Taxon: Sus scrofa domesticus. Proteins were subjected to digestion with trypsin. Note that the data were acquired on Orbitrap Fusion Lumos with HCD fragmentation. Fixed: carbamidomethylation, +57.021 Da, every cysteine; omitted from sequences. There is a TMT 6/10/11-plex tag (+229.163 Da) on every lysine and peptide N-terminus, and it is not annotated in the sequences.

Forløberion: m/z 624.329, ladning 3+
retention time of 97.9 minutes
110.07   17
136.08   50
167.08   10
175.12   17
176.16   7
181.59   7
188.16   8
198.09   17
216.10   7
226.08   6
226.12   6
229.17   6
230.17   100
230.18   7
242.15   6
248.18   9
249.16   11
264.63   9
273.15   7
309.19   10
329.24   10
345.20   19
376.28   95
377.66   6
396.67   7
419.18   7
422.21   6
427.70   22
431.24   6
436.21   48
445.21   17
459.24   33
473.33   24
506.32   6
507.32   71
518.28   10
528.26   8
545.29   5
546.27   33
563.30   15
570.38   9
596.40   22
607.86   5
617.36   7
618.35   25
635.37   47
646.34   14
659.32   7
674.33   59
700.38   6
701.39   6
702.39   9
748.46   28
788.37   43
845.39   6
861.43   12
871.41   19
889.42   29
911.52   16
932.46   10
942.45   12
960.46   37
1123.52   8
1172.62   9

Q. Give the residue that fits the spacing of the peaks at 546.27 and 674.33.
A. A residue mass of 128.06, that of glutamine (Q), matches the observed gap of 128.06.

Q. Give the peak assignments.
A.
  376.28 y1 +K
  911.52 y5
  345.20 b1 +D
  459.24 b2 +N
  546.27 b3 +S
  674.33 b4 +Q
  788.37 b5 +N
  889.42 b6 +T
  960.46 b7 +A
  528.26 b3-H2O
  871.41 b6-H2O
  942.45 b7-H2O
  431.24 a2
  518.28 a3
  646.34 a4
  861.43 a6
  932.46 a7
  230.17 intact tag

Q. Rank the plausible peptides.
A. {"DNSQNTAFLQM[Oxidation]K": 0.99}

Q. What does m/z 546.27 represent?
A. The ion b3 accounts for m/z 546.27: the first 3 residues (DNS), charge 1+.

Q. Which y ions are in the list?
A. y1 and y5.

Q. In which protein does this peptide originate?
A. IgG heavy chain (IGHG, L8B0V6), residues 91 to 102.